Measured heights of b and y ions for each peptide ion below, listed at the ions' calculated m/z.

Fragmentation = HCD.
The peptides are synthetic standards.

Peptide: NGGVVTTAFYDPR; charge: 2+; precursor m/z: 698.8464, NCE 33
172.072 | 21.1 [b(2)]
175.119 | 8.1 [y(1)]
229.093 | 38.8 [b(3)]
272.172 | 100.0 [y(2)]
328.162 | 14.3 [b(4)]
427.230 | 1.3 [b(5)]
550.262 | 1.0 [y(4)]
697.330 | 3.4 [y(5)]
700.362 | 0.7 [b(8)]
768.367 | 5.9 [y(6)]
869.415 | 8.1 [y(7)]
970.463 | 19.5 [y(8)]
1069.531 | 24.6 [y(9)]
1168.600 | 1.5 [y(10)]
1225.621 | 1.1 [y(11)]

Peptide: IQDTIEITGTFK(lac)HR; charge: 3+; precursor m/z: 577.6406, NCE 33
156.593 | 1.1 [y(2)++]
175.119 | 22.5 [y(1)]
242.150 | 20.8 [b(2)]
256.651 | 1.0 [y(3)++]
312.178 | 13.8 [y(2)]
330.185 | 4.0 [y(4)++]
357.177 | 4.8 [b(3)]
380.709 | 3.8 [y(5)++]
409.219 | 5.9 [y(6)++]
458.225 | 6.6 [b(4)]
459.743 | 14.5 [y(7)++]
512.294 | 14.1 [y(3)]
516.285 | 6.7 [y(8)++]
571.309 | 3.6 [b(5)]
580.807 | 9.4 [y(9)++]
637.349 | 4.6 [y(10)++]
659.362 | 16.7 [y(4)]
687.872 | 3.9 [y(11)++]
700.351 | 3.9 [b(6)]
745.386 | 7.7 [y(12)++]
760.410 | 15.8 [y(5)]
809.415 | 2.8 [y(13)++]
817.432 | 61.9 [y(6)]
918.479 | 100.0 [y(7)]
1031.563 | 37.8 [y(8)]
1160.606 | 37.2 [y(9)]
1273.690 | 5.7 [y(10)]
1374.738 | 2.9 [y(11)]
1489.765 | 0.9 [y(12)]

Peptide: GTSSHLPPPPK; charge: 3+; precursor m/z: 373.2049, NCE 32
147.113 | 19.4 [y(1)]
159.076 | 28.6 [b(2)]
171.113 | 5.7 [y(3)++]
219.639 | 2.6 [y(4)++]
244.166 | 42.8 [y(2)]
268.166 | 39.3 [y(5)++]
340.672 | 2.3 [b(7)++]
341.218 | 59.6 [y(3)]
393.237 | 18.6 [y(7)++]
436.753 | 11.3 [y(8)++]
438.271 | 59.7 [y(4)]
470.199 | 5.2 [b(5)]
480.269 | 63.1 [y(9)++]
530.793 | 1.0 [y(10)++]
535.324 | 100.0 [y(5)]
583.283 | 6.2 [b(6)]
648.408 | 7.7 [y(6)]
680.336 | 3.1 [b(7)]

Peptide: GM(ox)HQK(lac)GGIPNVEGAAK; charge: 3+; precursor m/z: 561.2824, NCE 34
147.113 | 18.1 [y(1)]
218.150 | 11.7 [y(2)]
289.187 | 2.8 [y(3)]
342.123 | 3.4 [b(3)]
346.208 | 26.5 [y(4)]
364.163 | 6.7 [b(6)++]
392.674 | 6.4 [b(7)++]
393.211 | 67.9 [y(8)++]
449.216 | 2.8 [b(8)++]
470.182 | 10.1 [b(4)]
475.251 | 20.4 [y(5)]
574.320 | 26.2 [y(6)]
670.298 | 11.6 [b(5)]
688.362 | 36.7 [y(7)]
727.319 | 7.0 [b(6)]
784.341 | 40.7 [b(7)]
785.415 | 100.0 [y(8)]
897.425 | 20.6 [b(8)]

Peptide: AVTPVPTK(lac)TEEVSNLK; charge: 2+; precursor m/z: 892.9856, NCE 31
147.113 | 7.6 [y(1)]
171.113 | 49.0 [b(2)]
260.197 | 4.7 [y(2)]
272.160 | 28.6 [b(3)]
369.213 | 8.0 [b(4)]
374.240 | 3.7 [y(3)]
461.272 | 9.5 [y(4)]
468.282 | 4.4 [b(5)]
560.298 | 2.1 [y(9)++]
560.340 | 3.8 [y(5)]
565.334 | 1.9 [b(6)]
610.822 | 1.8 [y(10)++]
613.319 | 0.2 [b(11)++]
659.348 | 100.0 [y(11)++]
689.383 | 5.0 [y(6)]
708.883 | 6.5 [y(12)++]
757.409 | 14.2 [y(13)++]
807.933 | 11.4 [y(14)++]
818.425 | 6.1 [y(7)]
866.498 | 0.9 [b(8)]
919.473 | 9.9 [y(8)]
1119.589 | 8.3 [y(9)]
1220.637 | 4.2 [y(10)]
1225.631 | 0.6 [b(11)]
1317.690 | 69.4 [y(11)]
1324.699 | 0.6 [b(12)]
1416.758 | 4.1 [y(12)]
1513.811 | 16.3 [y(13)]
1525.774 | 0.1 [b(14)]
1614.859 | 1.0 [y(14)]

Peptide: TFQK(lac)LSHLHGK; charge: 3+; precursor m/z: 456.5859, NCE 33
147.113 | 20.6 [y(1)]
204.134 | 52.3 [y(2)]
249.123 | 16.7 [b(2)]
296.172 | 5.6 [y(5)++]
341.193 | 100.0 [y(3)]
454.277 | 47.1 [y(4)]
591.336 | 70.1 [y(5)]

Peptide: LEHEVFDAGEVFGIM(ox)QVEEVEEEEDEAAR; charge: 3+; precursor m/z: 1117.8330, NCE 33
175.119 | 25.7 [y(1)]
243.134 | 10.4 [b(2)]
246.156 | 16.6 [y(2)]
317.193 | 26.7 [y(3)]
380.193 | 15.2 [b(3)]
446.236 | 34.8 [y(4)]
509.235 | 33.6 [b(4)]
561.263 | 21.0 [y(5)]
564.254 | 16.3 [b(10)++]
608.304 | 51.0 [b(5)]
690.305 | 30.8 [y(6)]
755.372 | 21.1 [b(6)]
819.348 | 38.1 [y(7)]
870.399 | 26.0 [b(7)]
941.436 | 33.5 [b(8)]
948.391 | 52.4 [y(8)]
998.458 | 21.2 [b(9)]
1077.433 | 100.0 [y(9)]
1127.500 | 86.5 [b(10)]
1176.501 | 65.4 [y(10)]
1177.521 | 29.7 [y(20)++]
1226.569 | 59.2 [b(11)]
1305.544 | 43.7 [y(11)]
1373.637 | 23.6 [b(12)]
1430.659 | 31.5 [b(13)]
1434.587 | 88.0 [y(12)]
1533.655 | 27.1 [y(13)]
1543.743 | 11.8 [b(14)]
1661.714 | 14.3 [y(14)]